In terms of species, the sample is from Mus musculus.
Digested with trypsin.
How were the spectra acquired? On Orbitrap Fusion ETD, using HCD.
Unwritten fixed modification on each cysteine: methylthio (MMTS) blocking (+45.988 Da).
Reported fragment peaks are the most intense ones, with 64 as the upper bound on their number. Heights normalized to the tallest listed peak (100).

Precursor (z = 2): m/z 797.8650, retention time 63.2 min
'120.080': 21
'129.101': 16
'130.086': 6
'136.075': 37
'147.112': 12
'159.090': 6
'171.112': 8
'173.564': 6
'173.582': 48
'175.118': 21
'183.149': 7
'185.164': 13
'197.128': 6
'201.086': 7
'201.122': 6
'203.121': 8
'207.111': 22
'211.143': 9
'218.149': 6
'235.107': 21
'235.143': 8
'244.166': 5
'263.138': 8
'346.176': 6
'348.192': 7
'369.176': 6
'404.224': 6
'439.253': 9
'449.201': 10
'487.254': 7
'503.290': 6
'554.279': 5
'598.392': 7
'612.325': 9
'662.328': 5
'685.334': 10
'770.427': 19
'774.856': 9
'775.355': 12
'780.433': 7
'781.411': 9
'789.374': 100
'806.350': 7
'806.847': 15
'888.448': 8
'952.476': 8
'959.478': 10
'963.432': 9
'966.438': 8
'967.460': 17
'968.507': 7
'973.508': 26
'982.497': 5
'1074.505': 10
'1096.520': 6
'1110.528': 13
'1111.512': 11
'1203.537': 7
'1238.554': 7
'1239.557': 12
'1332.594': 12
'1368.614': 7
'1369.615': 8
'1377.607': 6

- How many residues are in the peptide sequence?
  Residues: 14.

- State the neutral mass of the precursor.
  It is 1593.715 Da, since (m/z − 1.00728) × 2 gives that value.

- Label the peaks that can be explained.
  175.12  y1
789.37  y7
888.45  y8
959.48  y9
1074.51  y10
1203.54  y11
1332.59  y12
263.14  b2
806.35  b7
235.14  a2
136.08  immonium Y

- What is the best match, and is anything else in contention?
  VYEEDAVPGLTPCR
Conf.: confident

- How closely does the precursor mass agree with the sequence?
  Calc. m/z 797.8656, error -0.8 ppm.